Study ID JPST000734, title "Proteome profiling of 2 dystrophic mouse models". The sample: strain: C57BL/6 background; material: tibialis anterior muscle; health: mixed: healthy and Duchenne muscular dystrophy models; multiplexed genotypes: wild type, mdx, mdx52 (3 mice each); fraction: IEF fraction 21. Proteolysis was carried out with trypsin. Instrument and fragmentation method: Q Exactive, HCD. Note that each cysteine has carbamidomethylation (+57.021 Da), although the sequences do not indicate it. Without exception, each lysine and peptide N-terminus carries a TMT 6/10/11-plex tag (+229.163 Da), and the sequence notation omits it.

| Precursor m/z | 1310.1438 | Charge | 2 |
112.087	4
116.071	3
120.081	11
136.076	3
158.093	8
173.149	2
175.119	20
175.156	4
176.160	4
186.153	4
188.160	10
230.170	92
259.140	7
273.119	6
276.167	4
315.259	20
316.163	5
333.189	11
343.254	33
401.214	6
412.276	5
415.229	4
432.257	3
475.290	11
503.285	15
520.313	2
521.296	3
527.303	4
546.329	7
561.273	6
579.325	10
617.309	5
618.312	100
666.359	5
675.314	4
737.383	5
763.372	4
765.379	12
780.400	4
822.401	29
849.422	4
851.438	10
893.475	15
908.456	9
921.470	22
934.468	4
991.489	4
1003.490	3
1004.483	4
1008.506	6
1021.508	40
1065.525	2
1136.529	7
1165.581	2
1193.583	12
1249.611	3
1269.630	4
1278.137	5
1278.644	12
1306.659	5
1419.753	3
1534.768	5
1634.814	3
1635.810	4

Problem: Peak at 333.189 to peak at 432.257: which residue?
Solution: Gap 99.068: valine (V), residue mass 99.068.

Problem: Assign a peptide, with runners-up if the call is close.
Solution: LCDFGVSGQLIDSM[+15.9949]ANSFVGTR
Match confidence: secure
Alternative assignments: -

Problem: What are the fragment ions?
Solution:
618.312  b3+
230.170  intact tag
1021.508  y10-CH4SO+
343.254  b1+
822.401  b5+
921.470  b6+
175.119  y1+
315.259  a1+
893.475  a6+
503.285  b2+
1278.644  prec-CH4SO++ 13C
765.379  b4+
1193.583  b9+
475.290  a2+
120.081  F immonium
333.189  y3+
579.325  y5+
851.438  y8+
158.093  y1-NH3+
259.140  y2-NH3+
1136.529  y11-CH4SO+
273.119  internal SGQ
1008.506  b7+
1278.137  prec-CH4SO++
316.163  y3-NH3+
1306.659  b10+
737.383  a4+
666.359  y6+
1534.768  b12+
1635.810  y16-CH4SO+ 13C
112.087  R-NH3 immonium
780.400  y7+
934.468  y9-CH4SO+
415.229  y4-NH3+
763.372  y7-NH3+
276.167  y2+
1419.753  b11+
432.257  y4+
1249.611  y12-CH4SO+
1634.814  y16-CH4SO+
1065.525  b8+
1165.581  a9+

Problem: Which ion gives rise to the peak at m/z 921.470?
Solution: m/z 921.470 = b6+; the first 6 residues (LCDFGV), charge 1+.

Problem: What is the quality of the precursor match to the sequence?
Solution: The deviation from the calculated m/z of 1310.1409 is +2.2 ppm.